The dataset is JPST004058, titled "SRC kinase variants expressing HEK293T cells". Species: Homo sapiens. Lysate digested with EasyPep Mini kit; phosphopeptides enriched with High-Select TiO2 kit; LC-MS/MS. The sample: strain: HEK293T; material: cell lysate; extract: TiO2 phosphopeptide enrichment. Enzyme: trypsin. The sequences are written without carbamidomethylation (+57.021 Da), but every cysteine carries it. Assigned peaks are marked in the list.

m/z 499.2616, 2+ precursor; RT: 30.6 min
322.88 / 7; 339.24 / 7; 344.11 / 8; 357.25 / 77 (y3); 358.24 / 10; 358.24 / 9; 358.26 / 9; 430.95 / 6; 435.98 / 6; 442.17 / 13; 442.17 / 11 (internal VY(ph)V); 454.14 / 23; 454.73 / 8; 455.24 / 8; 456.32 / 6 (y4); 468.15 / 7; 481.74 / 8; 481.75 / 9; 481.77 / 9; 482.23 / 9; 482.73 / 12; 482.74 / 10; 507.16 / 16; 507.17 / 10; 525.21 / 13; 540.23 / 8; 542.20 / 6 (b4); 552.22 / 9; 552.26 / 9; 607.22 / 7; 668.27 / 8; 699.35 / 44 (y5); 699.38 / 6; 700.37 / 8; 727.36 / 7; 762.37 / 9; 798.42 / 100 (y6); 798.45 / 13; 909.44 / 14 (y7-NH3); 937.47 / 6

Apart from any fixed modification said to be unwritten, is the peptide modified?
Yes. The peptide carries the following: phosphorylation on Y4.

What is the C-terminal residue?
Lysine (K).

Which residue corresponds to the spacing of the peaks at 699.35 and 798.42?
Gap: 99.07 | Match: valine (V) | Residue mass: 99.07

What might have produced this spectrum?
AQVY(ph)VPLK (very high, 99%)